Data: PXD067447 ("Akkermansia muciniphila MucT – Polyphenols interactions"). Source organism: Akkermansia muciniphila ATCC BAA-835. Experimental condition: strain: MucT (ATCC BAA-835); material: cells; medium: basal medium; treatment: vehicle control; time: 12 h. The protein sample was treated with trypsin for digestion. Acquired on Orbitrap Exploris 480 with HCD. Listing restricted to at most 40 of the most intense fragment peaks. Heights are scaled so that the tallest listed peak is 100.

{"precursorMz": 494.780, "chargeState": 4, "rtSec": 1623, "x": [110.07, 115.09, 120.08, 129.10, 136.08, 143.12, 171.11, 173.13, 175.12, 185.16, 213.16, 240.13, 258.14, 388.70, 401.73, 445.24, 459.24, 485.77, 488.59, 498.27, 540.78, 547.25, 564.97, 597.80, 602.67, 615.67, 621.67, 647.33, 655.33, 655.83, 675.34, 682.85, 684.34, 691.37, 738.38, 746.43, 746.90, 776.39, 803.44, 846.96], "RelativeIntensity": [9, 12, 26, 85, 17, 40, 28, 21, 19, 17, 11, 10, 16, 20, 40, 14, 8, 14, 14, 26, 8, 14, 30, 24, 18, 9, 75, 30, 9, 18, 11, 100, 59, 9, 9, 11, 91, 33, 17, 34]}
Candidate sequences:
1) IGLSIKAVNYDTEQLRR [0.99]
Mods: none
Elemental formula: C86H146N26O27
Calculated monoisotopic mass: 1975.0851 Da
Protein: 30S ribosomal protein S1 (Amuc_0247, B2UME1)
Location: 509-525
Neutral mass: 1975.091 Da
Peak annotations: 136.08 -> imm. Y; 143.12 -> a2; 171.11 -> b2; 175.12 -> y1; 240.13 -> internal GLS-H2O; 258.14 -> internal GLS; 401.73 -> y6²⁺; 459.24 -> y7²⁺; 498.27 -> y12³⁺; 540.78 -> y8²⁺; 564.97 -> y14³⁺; 597.80 -> y9²⁺; 602.67 -> y15³⁺; 621.67 -> y16³⁺; 647.33 -> y10²⁺; 682.85 -> y11²⁺; 738.38 -> y12-NH3²⁺; 746.90 -> y12²⁺; 803.44 -> y13²⁺; 846.96 -> y14²⁺